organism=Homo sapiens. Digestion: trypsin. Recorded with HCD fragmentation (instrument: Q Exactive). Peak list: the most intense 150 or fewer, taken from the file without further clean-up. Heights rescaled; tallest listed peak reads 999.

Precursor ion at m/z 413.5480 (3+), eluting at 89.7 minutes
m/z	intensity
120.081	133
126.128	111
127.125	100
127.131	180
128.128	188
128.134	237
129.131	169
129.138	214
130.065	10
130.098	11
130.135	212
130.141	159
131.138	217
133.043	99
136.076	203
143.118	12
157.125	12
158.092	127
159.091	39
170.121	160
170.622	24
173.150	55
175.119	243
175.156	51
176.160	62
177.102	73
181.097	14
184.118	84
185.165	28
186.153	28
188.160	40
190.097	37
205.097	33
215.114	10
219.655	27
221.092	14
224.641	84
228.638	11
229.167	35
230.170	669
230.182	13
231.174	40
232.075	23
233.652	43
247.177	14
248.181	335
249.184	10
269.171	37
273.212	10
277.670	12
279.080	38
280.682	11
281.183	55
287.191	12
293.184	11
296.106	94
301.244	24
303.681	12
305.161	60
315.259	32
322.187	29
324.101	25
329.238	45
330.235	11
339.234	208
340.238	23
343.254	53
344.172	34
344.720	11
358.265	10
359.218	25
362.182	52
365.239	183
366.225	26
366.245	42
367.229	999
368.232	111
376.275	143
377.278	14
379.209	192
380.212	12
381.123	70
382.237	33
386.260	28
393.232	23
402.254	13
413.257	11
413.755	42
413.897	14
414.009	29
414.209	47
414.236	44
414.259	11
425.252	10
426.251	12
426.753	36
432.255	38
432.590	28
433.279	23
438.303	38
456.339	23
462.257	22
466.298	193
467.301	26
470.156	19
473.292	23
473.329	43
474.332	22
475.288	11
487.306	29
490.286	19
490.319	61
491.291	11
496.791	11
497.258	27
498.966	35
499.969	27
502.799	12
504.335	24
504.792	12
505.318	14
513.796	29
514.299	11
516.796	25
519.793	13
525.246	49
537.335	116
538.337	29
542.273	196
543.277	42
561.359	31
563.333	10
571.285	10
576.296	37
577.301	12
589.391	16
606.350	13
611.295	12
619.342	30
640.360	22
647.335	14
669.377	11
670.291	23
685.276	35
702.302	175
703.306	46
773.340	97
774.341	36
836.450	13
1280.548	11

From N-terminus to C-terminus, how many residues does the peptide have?
Peptide length = 8 residues.

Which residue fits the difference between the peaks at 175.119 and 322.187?
The step is 147.068; phenylalanine (F) has residue mass 147.068 and matches it.

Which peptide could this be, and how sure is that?
1) (+229.16)-HVAC(+57.02)YGFR	0.99

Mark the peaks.
  120.081 imm F
  126.128 tag reporter
  127.125 tag reporter
  127.131 tag reporter
  128.128 tag reporter
  128.134 tag reporter
  129.131 tag reporter
  129.138 tag reporter
  130.135 tag reporter
  130.141 tag reporter
  131.138 tag reporter
  133.043 imm C(cam)
  136.076 imm Y
  158.092 y1-NH3
  175.119 y1
  177.102 internal-GF-CO
  184.118 b1++
  205.097 internal-GF
  221.092 internal-YG
  230.170 whole tag
  231.174 whole tag isotope
  232.075 internal-AC(+57.02)
  233.652 b2++
  269.171 b3++
  296.106 internal-C(+57.02)Y-CO
  305.161 y2-NH3
  322.187 y2
  324.101 internal-C(+57.02)Y
  339.234 a1
  340.238 a1 isotope
  362.182 y3-NH3
  367.229 b1
  368.232 b1 isotope
  379.209 y3
  380.212 y3 isotope
  381.123 internal-C(+57.02)YG
  438.303 a2
  466.298 b2
  467.301 b2 isotope
  525.246 y4-NH3
  537.335 b3
  538.337 b3 isotope
  542.273 y4
  543.277 y4 isotope
  685.276 y5-NH3
  702.302 y5
  703.306 y5 isotope
  773.340 y6
  774.341 y6 isotope

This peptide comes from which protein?
Focal adhesion kinase 1 (PTK2, Q05397), residues 79 to 86.

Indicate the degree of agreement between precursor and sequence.
We calculate m/z 413.5482, so the error is -0.6 ppm.